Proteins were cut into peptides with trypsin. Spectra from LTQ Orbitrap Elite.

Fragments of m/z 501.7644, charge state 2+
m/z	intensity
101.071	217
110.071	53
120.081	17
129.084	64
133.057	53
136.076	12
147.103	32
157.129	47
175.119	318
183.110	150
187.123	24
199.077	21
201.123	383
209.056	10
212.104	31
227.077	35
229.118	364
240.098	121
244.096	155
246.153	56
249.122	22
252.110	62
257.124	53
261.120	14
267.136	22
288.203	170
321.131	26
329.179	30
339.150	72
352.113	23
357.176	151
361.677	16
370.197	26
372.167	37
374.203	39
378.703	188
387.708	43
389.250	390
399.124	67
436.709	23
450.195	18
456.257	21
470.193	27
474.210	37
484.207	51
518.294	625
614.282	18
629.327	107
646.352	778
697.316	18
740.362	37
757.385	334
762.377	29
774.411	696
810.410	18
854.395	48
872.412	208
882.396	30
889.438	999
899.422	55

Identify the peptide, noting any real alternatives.
LDQQETLR 0.99

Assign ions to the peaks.
| m/z | ion |
|---|---|
| 101.071 | imm. Q |
| 175.119 | y1+ |
| 201.123 | a2+ |
| 229.118 | b2+ |
| 257.124 | QQ internal |
| 288.203 | y2+ |
| 329.179 | a3+ |
| 357.176 | b3+ |
| 378.703 | y6-H2O++ |
| 387.708 | y6++ |
| 389.250 | y3+ |
| 436.709 | y7-NH3++ |
| 518.294 | y4+ |
| 614.282 | b5+ |
| 629.327 | y5-NH3+ |
| 646.352 | y5+ |
| 697.316 | b6-H2O+ |
| 757.385 | y6-NH3+ |
| 774.411 | y6+ |
| 872.412 | y7-NH3+ |
| 889.438 | y7+ |

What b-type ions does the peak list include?
b2, b3 and b5.

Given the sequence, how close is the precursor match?
m/z calculated: 501.7644. Resulting error: +0.1 ppm.

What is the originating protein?
Uncharacterized protein (POCTA_138.1.T0040047, A0A8S1RYU8, Paramecium octaurelia), residues 7 to 14 (not unique: other genes encoding it, 3).

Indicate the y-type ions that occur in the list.
y1, y2, y3, y4, y5, y6 and y7.